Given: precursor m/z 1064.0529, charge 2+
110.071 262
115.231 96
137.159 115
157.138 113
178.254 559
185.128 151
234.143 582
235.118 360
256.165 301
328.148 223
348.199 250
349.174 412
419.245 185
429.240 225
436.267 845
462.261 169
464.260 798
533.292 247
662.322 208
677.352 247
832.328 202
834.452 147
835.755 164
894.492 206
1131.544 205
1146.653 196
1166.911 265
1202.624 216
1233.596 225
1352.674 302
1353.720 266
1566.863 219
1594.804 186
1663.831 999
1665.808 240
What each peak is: 234.14 [y(2)+ +SK]; 349.17 [y(3)+ +D]; 462.26 [y(4)+ +I]; 533.29 [y(5)+ +A]; 662.32 [y(6)+ +E]; 1233.60 [y(11)+]; 1663.83 [y(15)+]; 256.17 [b(3)+ +AAI]; 464.26 [b(5)+ +AH]; 894.49 [b(9)+]; 1352.67 [b(13)+]; 1594.80 [b(15)+ +IE]; 436.27 [a(5)+]; 185.13 [int(AI)]; 235.12 [int(HP)]; 110.07 [imm(H)]
ID: AAIAHPSFVSIEEIEAIDSK [90%]
Formula: C95H151N23O32
Calculated mass: 2126.0895 Da
Error: +0.8 ppm
Matched intensity: 60%
Precursor neutral mass: 2126.091 Da
Termini: one end was not made by the enzyme
Order not fixed by the main ion series: A1-I3, A4-H5, P6-V9, S10-E13, S19-K20

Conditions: Conditions of this sample: organism: Saccharomyces cerevisiae. Protein digestion was performed with trypsin. Fragmented using HCD.